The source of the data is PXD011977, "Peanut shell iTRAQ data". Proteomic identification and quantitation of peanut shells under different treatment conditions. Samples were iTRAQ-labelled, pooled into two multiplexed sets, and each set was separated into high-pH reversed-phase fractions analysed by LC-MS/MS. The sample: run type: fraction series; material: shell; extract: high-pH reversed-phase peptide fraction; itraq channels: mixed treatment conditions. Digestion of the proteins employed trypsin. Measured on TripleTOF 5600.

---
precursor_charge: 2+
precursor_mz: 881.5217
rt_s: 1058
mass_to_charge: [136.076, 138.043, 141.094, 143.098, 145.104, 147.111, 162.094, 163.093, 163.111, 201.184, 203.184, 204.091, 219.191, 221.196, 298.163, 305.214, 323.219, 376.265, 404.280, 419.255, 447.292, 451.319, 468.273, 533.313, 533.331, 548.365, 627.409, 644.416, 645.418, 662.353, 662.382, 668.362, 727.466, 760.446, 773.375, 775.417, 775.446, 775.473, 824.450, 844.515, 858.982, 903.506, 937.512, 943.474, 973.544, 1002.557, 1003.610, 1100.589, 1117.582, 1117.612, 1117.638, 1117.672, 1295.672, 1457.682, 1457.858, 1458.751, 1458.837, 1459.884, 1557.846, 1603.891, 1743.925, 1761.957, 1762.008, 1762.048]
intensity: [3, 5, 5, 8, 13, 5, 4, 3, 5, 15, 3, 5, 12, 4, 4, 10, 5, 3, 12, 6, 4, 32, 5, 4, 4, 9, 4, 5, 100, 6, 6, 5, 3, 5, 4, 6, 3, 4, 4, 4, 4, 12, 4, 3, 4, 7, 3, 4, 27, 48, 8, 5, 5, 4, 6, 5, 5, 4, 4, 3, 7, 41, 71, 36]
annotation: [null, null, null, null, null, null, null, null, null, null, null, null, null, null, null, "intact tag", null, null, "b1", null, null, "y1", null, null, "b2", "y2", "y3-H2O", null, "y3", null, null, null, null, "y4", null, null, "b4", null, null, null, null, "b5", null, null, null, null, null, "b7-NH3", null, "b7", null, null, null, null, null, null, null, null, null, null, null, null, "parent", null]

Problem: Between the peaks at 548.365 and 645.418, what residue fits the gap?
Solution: Subtraction gives 97.053, which matches the residue mass of proline (P) (97.053).

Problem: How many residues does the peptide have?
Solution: A total of 10 residues.

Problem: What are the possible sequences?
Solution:
#1 (itraq8)-VEEIQVDPPK(itraq8), 0.99

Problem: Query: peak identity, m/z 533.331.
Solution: The signal at m/z 533.331 is annotated b2: the first 2 residues (VE), charge 1+.

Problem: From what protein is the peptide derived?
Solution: Enoyl reductase (ER) domain-containing protein (Ahy_B03g067562, A0A445A7D5), residues 38 to 47.

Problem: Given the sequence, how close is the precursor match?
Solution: By calculation the m/z is 881.5140, which means an error of +8.8 ppm.

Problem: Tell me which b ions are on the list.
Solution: b1, b2, b4, b5 and b7.